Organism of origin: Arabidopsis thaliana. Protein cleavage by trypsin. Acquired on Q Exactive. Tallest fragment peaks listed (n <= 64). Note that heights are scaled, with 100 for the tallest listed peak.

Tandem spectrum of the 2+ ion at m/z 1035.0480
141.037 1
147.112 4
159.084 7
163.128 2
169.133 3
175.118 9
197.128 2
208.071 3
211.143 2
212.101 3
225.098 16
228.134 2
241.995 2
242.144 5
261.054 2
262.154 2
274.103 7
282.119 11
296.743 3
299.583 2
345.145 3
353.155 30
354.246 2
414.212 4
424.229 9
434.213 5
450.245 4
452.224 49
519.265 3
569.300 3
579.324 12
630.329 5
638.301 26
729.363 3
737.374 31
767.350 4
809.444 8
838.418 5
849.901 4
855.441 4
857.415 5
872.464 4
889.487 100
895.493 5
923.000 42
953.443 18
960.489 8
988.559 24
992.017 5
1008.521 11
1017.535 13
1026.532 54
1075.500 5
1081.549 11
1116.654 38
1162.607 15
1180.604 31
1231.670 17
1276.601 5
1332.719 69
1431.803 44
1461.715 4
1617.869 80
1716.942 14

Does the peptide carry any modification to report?
Modifications to report: none.

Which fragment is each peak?
y1 (175.118); y3 (450.245); y8 (889.487); y9 (988.559); y10 (1116.654); y11 (1231.670); y12 (1332.719); y13 (1431.803); y14 (1617.869); y14(2+) (809.444); y15 (1716.942); y17(2+) (923.000); b2 (225.098); b3 (282.119); b4 (353.155); b5 (452.224); b6 (638.301); b7 (737.374); b8 (838.418); b9 (953.443); b10 (1081.549); b11 (1180.604); y8-NH3 (872.464); b5-H2O (434.213); b11-H2O (1162.607); b12-H2O(2+) (630.329); a5 (424.229); precursor-NH3(2+) (1026.532); int VP-CO (169.133); int VP (197.128); int GAV (228.134); int GAVW (414.212)

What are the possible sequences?
#1 SHGAVWVTDKVPTGAIQFR: secure

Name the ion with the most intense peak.
The ion y8 accounts for m/z 889.487: the last 8 residues (PTGAIQFR), charge 1+.

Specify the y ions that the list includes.
y1, y3, y8, y9, y10, y11, y12, y13, y14, y15 and y17.

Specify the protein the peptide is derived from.
Expansin-like A1 (EXLA1, Q9LZT4), residues 196 to 214; number of other genes with the same peptide: 2.

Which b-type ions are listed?
b2, b3, b4, b5, b6, b7, b8, b9, b10 and b11.